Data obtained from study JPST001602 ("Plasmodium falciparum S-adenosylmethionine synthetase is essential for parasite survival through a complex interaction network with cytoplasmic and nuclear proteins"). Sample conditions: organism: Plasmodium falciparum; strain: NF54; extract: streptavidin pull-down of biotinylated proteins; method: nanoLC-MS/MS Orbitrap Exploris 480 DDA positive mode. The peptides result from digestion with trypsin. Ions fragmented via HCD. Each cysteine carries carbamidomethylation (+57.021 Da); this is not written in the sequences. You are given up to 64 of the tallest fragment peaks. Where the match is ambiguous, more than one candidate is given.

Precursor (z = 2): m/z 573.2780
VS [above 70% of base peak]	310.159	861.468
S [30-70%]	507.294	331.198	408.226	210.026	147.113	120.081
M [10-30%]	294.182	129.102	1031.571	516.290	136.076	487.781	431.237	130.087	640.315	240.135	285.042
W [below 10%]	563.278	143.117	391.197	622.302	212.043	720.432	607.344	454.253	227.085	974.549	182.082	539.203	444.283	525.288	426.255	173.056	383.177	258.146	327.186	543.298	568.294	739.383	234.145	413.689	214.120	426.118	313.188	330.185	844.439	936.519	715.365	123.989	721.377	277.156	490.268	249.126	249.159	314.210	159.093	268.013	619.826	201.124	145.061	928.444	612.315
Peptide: none found